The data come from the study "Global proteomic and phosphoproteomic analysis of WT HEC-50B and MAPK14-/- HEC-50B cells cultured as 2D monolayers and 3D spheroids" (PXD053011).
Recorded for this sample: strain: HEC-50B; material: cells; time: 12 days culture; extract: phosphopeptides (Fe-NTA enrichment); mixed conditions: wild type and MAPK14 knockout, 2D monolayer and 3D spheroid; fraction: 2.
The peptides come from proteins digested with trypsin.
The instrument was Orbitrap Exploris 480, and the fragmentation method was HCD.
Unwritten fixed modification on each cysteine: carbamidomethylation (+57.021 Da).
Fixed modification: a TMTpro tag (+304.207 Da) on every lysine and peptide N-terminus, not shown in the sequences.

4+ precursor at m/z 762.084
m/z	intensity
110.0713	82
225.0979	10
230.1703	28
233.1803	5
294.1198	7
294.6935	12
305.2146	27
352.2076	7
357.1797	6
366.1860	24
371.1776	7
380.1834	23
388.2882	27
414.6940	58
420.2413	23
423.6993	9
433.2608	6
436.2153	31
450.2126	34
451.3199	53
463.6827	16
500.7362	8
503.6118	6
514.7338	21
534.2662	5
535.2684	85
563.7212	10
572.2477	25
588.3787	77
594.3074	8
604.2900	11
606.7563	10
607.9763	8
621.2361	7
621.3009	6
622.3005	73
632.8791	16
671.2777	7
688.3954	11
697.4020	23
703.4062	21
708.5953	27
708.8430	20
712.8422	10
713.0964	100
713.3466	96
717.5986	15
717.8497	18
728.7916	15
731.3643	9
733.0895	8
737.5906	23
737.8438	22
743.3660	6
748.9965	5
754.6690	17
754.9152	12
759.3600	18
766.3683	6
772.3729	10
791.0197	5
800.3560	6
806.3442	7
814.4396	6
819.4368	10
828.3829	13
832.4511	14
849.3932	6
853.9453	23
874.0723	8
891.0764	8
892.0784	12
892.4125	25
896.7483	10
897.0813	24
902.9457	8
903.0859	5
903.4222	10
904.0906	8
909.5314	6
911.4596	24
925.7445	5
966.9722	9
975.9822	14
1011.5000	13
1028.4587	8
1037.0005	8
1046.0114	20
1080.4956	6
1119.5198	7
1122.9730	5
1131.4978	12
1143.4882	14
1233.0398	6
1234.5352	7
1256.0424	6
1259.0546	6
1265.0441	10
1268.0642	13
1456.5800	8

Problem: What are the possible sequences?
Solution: DDSHS(ph)AEDS(ph)EDEKEDHK 0.99

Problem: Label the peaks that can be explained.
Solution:
110.0713 → imm(H)
225.0979 → int(SH)
294.6935 → y2²⁺
305.2146 → cleaved tag
352.2076 → y3²⁺
371.1776 → b4-H2O²⁺
380.1834 → b4²⁺
414.6940 → b5-H3PO4²⁺
420.2413 → b1
450.2126 → b6-H3PO4²⁺
451.3199 → y1
463.6827 → b5²⁺
503.6118 → y7³⁺
514.7338 → b7-H3PO4²⁺
535.2684 → b2
563.7212 → b7²⁺
572.2477 → b8-H3PO4²⁺
588.3787 → y2
594.3074 → a3
604.2900 → b3-H2O
621.2361 → b8²⁺
622.3005 → b3
632.8791 → y5²⁺
688.3954 → y6-H2O²⁺
697.4020 → y6²⁺
703.4062 → y3
731.3643 → a4
737.5906 → precursor-H3PO4⁴⁺
737.8438 → precursor-H3PO4⁴⁺ isotope
754.9152 → y7²⁺
759.3600 → b4
814.4396 → y4-H2O
819.4368 → y8²⁺
828.3829 → b5-H3PO4
832.4511 → y4
853.9453 → y9-H3PO4²⁺
911.4596 → y10-H3PO4²⁺
975.9822 → y11-H3PO4²⁺
1011.5000 → y12-H3PO4²⁺
1028.4587 → b7-H3PO4
1122.9730 → b14-H3PO4²⁺
1143.4882 → b8-H3PO4
1256.0424 → y15²⁺

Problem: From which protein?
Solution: Nuclear ubiquitous casein and cyclin-dependent kinase substrate 1 (NUCKS1, Q9H1E3), residues 71 to 87.